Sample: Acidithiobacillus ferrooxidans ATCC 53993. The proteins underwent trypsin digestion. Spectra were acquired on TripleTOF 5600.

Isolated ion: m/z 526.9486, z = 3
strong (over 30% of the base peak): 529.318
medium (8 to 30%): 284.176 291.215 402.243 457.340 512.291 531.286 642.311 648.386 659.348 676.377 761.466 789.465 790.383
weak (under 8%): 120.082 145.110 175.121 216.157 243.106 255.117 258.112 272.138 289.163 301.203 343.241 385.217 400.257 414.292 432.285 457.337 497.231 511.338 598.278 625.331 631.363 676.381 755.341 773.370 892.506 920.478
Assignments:
529.318 → b3
659.348 → y5
512.291 → b3-NH3
790.383 → y6
531.286 → y4
789.465 → b5
642.311 → y5-NH3
402.243 → y3
272.138 → y2-NH3
301.203 → b1
676.381 → b4
145.110 → whole tag
120.082 → immonium F
175.121 → y1
414.292 → b2
289.163 → y2
773.370 → y6-NH3
385.217 → y3-NH3
Possible sequences:
1) (+144.10)-RLDFLMQELNR (confidence 99%)
Modifications: an iTRAQ 4-plex tag on the N-terminus
Calculated mass: 1577.8470 Da
Precursor error: -14.6 ppm
Observed mass: 1577.824 Da